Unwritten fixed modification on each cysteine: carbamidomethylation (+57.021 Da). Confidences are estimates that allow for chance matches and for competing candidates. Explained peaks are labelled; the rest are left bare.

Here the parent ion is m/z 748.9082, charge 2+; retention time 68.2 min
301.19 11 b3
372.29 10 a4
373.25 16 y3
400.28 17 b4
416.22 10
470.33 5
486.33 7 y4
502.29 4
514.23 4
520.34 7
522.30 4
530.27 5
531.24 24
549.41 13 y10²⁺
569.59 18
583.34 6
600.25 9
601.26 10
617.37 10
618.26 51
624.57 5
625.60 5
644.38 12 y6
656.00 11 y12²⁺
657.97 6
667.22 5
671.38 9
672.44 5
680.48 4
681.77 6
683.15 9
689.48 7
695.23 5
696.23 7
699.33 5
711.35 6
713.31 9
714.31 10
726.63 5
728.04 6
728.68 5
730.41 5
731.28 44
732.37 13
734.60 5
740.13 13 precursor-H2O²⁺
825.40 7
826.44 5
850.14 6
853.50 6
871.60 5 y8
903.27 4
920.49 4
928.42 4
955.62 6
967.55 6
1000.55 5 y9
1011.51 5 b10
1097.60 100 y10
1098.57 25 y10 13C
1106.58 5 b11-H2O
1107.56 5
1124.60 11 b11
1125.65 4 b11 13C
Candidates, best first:
1. SVNVPENLGTLPRT, 99%
Modifications: none
Molecular formula: C64H109N19O22
Cleavages seen: 8 of 13
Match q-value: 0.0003
Stretches of unproven order: S1-V2, N7-L8, G9-T10, P12-T14

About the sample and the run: Taxon: Homo sapiens. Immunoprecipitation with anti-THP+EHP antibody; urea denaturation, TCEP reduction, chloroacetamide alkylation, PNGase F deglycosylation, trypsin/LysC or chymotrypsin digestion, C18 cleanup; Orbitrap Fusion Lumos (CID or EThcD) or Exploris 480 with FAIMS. Conditions of this sample: method: Orbitrap Fusion Lumos, chymotrypsin digest, CID. Cleaved with chymotrypsin. Precursors were fragmented using CID. Fragment tolerance: 0.5 m/z.